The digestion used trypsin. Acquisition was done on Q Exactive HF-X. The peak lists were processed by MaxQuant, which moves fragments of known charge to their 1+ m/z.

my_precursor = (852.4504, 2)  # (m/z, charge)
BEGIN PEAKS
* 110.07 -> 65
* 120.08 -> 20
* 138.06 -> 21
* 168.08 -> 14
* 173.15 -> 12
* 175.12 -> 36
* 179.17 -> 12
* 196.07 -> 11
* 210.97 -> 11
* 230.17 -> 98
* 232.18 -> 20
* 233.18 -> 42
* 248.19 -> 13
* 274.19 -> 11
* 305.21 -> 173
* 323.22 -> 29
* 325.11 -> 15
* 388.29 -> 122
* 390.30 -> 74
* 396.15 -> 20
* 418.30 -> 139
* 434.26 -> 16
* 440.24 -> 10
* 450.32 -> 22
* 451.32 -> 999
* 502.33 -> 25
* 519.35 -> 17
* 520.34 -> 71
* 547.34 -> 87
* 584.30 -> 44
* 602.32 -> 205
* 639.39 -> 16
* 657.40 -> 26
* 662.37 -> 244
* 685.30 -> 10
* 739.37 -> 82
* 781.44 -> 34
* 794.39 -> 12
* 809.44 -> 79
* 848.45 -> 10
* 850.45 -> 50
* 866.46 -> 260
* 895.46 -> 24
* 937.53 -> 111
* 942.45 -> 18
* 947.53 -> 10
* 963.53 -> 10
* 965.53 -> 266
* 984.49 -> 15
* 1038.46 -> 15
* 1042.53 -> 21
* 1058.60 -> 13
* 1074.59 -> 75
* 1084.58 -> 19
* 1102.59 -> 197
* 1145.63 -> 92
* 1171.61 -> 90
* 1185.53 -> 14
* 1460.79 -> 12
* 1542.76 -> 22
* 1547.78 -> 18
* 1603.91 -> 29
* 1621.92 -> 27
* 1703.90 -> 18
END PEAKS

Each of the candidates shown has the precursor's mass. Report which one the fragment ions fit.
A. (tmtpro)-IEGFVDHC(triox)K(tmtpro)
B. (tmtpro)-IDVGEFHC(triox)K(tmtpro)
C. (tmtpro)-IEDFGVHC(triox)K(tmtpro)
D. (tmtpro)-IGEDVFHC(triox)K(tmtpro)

Best fit: C
Matched b and y ions per candidate: 7 for A, 6 for B, 12 for C and 6 for D.

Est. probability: 0.90
Interpreted peaks: 110.07 [Imm-H] | 120.08 [Imm-F] | 305.21 [tag ion] | 390.30 [a1] | 418.30 [b1] | 451.32 [y1] | 519.35 [a2] | 547.34 [b2] | 584.30 [y2-H2O] | 602.32 [y2] | 662.37 [b3] | 739.37 [y3] | 781.44 [a4] | 809.44 [b4] | 848.45 [b5-H2O] | 866.46 [b5] | 895.46 [y5] | 937.53 [a6] | 965.53 [b6] | 1042.53 [y6] | 1074.59 [a7] | 1084.58 [b7-H2O] | 1102.59 [b7] | 1703.90 [prec]